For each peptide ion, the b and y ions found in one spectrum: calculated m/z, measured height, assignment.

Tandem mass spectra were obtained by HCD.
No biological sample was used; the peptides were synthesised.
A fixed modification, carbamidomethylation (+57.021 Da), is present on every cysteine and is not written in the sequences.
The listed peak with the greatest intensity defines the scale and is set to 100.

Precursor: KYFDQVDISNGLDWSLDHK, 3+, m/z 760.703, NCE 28
147.113 8 y1 | 284.172 37 y2 | 292.166 10 b2 | 341.663 1 b5++ | 393.201 17 y6++ | 399.199 16 y3
439.234 10 b3 | 448.711 13 b7++ | 450.714 16 y7++ | 505.253 4 b8++ | 507.256 10 y8++ | 512.283 14 y4
535.767 17 y9++ | 548.769 10 b9++ | 554.261 13 b4 | 592.788 16 y10++ | 599.315 46 y5 | 605.791 4 b10++
634.301 40 b11++ | 636.304 20 y11++ | 682.320 16 b5 | 690.843 2 b12++ | 692.846 9 y12++ | 748.357 3 b13++
750.360 9 y13++ | 781.388 24 b6 | 785.394 53 y6 | 799.894 5 y14++ | 841.396 3 b14++ | 863.923 6 y15++
896.415 82 b7 | 900.421 100 y7 | 921.437 8 y16++ | 994.971 15 y17++ | 1009.499 40 b8 | 1013.505 17 y8
1067.497 5 b18++ | 1070.526 30 y9 | 1076.503 17 y18++ | 1096.531 20 b9 | 1184.569 18 y10 | 1210.574 6 b10
1267.595 24 b11 | 1271.601 22 y11 | 1380.679 4 b12 | 1384.686 3 y12 | 1495.706 8 b13 | 1499.713 5 y13

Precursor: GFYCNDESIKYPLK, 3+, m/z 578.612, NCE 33
147.113 87 y1 | 205.097 38 b2 | 260.197 28 y2 | 357.250 99 y3 | 368.160 6 b3 | 381.250 3 y6++
424.766 6 y7++ | 489.287 7 y8++ | 520.313 56 y4 | 546.800 10 y9++ | 603.822 36 y10++ | 648.408 34 y5
683.837 100 y11++ | 761.492 10 y6 | 765.369 61 y12++ | 848.524 30 y7 | 977.567 15 y8 | 1092.594 16 y9
1206.636 25 y10 | 1366.667 2 y11

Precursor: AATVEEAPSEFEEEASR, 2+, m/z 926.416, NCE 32
143.081 4 b2 | 244.129 16 b3 | 262.151 4 y2 | 333.188 6 y3 | 462.231 4 y4 | 591.273 6 y5
720.316 6 y6 | 867.384 12 y7 | 1083.459 5 y9 | 1180.512 100 y10 | 1251.549 31 y11 | 1380.591 17 y12
1509.634 22 y13

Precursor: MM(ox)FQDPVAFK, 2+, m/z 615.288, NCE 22
147.113 14 y1 | 279.083 77 b2 | 294.181 20 y2 | 365.218 18 y3 | 426.152 24 b3 | 464.287 1 y4
476.250 5 y8++ | 549.768 27 y9++ | 554.210 11 b4 | 561.340 46 y5 | 669.237 23 b5 | 676.366 26 y6
804.425 29 y7 | 865.358 7 b7 | 936.395 10 b8 | 951.493 100 y8 | 1083.464 8 b9 | 1098.529 5 y9

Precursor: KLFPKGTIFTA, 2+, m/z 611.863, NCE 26
191.103 80 y2 | 242.186 26 b2 | 338.171 24 y3 | 389.255 84 b3 | 486.307 5 b4 | 516.816 17 b9++
567.340 31 b10++ | 737.419 5 y7 | 772.472 8 b7 | 834.472 85 y8 | 885.556 57 b8 | 981.540 88 y9
1032.624 100 b9 | 1094.625 48 y10